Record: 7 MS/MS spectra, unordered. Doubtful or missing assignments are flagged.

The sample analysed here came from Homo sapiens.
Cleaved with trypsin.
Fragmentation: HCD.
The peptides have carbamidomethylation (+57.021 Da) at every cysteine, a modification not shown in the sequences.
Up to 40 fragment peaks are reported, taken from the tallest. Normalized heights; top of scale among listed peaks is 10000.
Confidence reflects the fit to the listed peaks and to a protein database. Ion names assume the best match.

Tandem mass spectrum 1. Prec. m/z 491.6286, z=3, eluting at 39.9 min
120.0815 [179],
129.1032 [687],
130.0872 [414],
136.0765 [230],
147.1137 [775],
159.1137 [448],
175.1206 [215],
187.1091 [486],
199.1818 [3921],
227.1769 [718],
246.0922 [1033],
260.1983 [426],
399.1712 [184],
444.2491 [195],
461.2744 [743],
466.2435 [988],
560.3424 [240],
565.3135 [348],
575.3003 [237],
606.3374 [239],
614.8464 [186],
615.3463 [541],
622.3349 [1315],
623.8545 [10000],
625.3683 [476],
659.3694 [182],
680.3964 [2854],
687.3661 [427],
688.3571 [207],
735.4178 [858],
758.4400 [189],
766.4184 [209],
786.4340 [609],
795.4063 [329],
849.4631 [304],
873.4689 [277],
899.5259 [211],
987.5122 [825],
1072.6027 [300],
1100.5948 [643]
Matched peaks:
mz,ion
129.1032,y1-H2O
130.0872,y1-NH3
147.1137,y1
159.1137,int VS-CO
187.1091,int VS
199.1818,a2
227.1769,b2
260.1983,y2
444.2491,y4-NH3
461.2744,y4
560.3424,y5
614.8464,y11-H2O²⁺
615.3463,y11-NH3²⁺
623.8545,y11²⁺
680.3964,y12²⁺
Interpretation: IIGMRTQLVSNLK
Estimated confidence: very strong
Alternatives: -
Chemical formula: C64H117N19O18S | Backbone bonds with an ion: 6 of 12 | Observed mass: 1471.864 Da

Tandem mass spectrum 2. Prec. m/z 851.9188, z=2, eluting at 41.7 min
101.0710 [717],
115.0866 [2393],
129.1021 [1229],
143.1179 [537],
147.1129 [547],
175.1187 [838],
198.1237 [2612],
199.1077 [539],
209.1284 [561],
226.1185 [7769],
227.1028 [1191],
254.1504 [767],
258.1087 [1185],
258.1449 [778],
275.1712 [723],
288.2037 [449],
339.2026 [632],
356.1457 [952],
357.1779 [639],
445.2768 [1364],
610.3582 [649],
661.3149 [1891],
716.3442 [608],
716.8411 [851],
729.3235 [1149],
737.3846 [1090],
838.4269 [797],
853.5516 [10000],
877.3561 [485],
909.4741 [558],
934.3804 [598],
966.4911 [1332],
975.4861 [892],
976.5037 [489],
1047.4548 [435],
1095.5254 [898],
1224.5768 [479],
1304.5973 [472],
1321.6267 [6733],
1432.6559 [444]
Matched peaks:
mz,ion
101.0710,imm Q
129.1021,a1
147.1129,y1
254.1504,b2
258.1087,int EGA
258.1449,y2-NH3
275.1712,y2
356.1457,int PEE
445.2768,y4
661.3149,y12²⁺
716.3442,y13-H2O²⁺
716.8411,y13-NH3²⁺
737.3846,y6
838.4269,y7
909.4741,y8
966.4911,y9
1095.5254,y10
1224.5768,y11
1304.5973,y12-NH3
1321.6267,y12
1432.6559,y13-NH3
Interpretation: [Carbamyl]-LPQPEEGATYEGIQK
Estimated confidence: strong
Alternatives: [Carbamyl]-IPQPEEGATYEGIQK, very weak
Leucine and isoleucine cannot be told apart here.
Chemical formula: C74H115N19O27 | Backbone bonds with an ion: 11 of 14 | Observed mass: 1701.823 Da

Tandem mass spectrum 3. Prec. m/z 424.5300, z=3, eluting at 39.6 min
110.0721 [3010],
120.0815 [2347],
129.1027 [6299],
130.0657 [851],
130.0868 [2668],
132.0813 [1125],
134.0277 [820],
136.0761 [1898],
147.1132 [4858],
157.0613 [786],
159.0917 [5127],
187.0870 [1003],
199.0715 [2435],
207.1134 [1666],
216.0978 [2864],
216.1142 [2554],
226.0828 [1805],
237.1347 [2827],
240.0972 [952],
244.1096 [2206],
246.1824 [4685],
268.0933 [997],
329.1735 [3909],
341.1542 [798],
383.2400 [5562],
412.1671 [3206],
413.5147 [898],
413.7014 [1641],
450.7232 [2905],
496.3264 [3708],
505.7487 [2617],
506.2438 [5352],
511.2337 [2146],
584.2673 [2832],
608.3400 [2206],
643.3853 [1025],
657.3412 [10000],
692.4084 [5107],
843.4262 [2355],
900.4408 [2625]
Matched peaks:
mz,ion
110.0721,imm H
129.1027,y1-H2O
130.0868,y1-NH3
147.1132,y1
159.0917,imm W
246.1824,y2
383.2400,y3
496.3264,y4
505.7487,y8-NH3²⁺
Interpretation: N[Deamidated]EQGWCIHVK
Estimated confidence: weak
Alternatives: NEQ[Deamidated]GWCIHVK, very weak
These differ only in where the modification sits.
Observed mass: 1270.568 Da

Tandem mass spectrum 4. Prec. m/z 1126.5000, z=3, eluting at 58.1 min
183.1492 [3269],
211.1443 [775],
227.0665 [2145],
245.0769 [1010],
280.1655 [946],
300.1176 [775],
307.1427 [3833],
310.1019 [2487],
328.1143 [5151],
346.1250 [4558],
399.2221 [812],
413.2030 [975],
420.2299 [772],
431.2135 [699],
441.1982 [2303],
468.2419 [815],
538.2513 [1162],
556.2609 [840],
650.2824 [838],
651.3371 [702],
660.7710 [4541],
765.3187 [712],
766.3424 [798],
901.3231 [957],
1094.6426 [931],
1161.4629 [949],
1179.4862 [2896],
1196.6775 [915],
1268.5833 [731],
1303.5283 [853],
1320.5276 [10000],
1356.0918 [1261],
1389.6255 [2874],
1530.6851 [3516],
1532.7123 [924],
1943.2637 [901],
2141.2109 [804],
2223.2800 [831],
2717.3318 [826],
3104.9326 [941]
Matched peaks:
mz,ion
183.1492,int IP-CO
211.1443,int IP
227.0665,b2-H2O
245.0769,b2
300.1176,int SDP
307.1427,y2
328.1143,b3-H2O
346.1250,b3
399.2221,int PSLT
413.2030,int SDPL
420.2299,y3
441.1982,b4-H2O
538.2513,b5-H2O
556.2609,b5
650.2824,y5
651.3371,b6-H2O
660.7710,y11²⁺
765.3187,y6
1303.5283,y11-NH3
1320.5276,y11
1530.6851,y13
Interpretation: EDTIPIPSLTSCTETSDPLPTNENDDDICK
Estimated confidence: strong
Alternatives: -
Chemical formula: C138H221N35O59S2 | Backbone bonds with an ion: 9 of 29 | Observed mass: 3376.478 Da

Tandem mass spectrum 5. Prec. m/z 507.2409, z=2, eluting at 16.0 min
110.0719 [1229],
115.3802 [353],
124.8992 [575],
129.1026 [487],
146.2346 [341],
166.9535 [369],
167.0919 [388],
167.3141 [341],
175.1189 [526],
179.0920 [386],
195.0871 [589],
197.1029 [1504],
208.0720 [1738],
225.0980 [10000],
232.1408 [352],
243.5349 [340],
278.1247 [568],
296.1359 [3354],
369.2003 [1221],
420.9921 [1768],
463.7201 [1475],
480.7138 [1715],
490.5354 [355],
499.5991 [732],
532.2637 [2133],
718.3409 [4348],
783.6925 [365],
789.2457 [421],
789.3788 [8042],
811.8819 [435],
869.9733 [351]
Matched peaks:
mz,ion
110.0719,imm H
167.0919,int HG-CO
175.1189,y1
195.0871,int HG
197.1029,a2
225.0980,b2
232.1408,y2
278.1247,b3-H2O
296.1359,b3
369.2003,y3
463.7201,y7²⁺
532.2637,y4
718.3409,y5
789.3788,y6
Interpretation: SHAWYHGR
Estimated confidence: very strong
Alternatives: -
Chemical formula: C46H60N16O11 | Backbone bonds with an ion: 7 of 7 | Observed mass: 1012.467 Da

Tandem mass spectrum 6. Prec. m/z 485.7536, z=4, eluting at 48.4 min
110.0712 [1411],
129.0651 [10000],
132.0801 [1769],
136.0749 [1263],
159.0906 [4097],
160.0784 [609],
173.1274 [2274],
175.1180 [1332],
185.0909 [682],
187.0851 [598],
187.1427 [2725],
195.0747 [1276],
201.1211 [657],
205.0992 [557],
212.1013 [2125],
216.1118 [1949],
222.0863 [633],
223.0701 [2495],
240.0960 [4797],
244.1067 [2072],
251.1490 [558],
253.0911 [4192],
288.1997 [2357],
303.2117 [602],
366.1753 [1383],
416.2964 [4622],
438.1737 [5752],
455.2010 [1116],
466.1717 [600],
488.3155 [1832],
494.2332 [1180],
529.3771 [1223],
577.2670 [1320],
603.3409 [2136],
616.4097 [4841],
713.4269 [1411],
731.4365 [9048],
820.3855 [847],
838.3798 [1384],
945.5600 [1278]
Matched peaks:
mz,ion
110.0712,imm H
159.0906,imm W
240.0960,b2-H2O
303.2117,y2
366.1753,int DHI
416.2964,y3
494.2332,int DHIQ
529.3771,y4
616.4097,y5
713.4269,y6-H2O
731.4365,y6
945.5600,y8
Interpretation: EQGWDHIQTIDSLLRK picked at isotope +1
Estimated confidence: strong
Alternatives: -
Chemical formula: C85H135N25O27 | Backbone bonds with an ion: 6 of 15 | Observed mass: 1938.985 Da (M+1 peak)

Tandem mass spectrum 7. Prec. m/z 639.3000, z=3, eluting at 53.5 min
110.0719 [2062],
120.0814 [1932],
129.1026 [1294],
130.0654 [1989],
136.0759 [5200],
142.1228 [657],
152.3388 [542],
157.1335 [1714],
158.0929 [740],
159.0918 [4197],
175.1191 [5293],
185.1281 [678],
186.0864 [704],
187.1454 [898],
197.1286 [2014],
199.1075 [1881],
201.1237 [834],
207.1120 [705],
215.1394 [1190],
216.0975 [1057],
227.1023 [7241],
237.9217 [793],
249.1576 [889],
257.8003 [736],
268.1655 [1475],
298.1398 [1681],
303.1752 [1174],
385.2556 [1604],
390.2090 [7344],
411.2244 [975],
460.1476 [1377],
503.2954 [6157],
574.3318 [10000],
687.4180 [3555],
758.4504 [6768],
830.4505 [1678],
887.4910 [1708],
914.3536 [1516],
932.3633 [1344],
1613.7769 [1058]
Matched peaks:
mz,ion
157.1335,int AL-CO
158.0929,y1-NH3
159.0918,imm W
175.1191,y1
185.1281,int AL
199.1075,int PE-CO
201.1237,int IS
216.0975,int SQ
227.1023,int PE
298.1398,int PEA
303.1752,y2
390.2090,y3
411.2244,int PEAL
503.2954,y4
574.3318,y5
687.4180,y6
758.4504,y7
887.4910,y8
914.3536,b8-H2O
932.3633,b8
Interpretation: [Carbamyl]-Q[Deamidated]GTWGGDWPEALAISQR
Estimated confidence: strong
Alternatives: [Carbamyl]-QGTWGGDWPEALAISQR picked at isotope +1, very weak
The 1 Da shift has two readings: isotope or deamidation.
Chemical formula: C84H122N24O28 | Backbone bonds with an ion: 9 of 16 | Observed mass: 1914.878 Da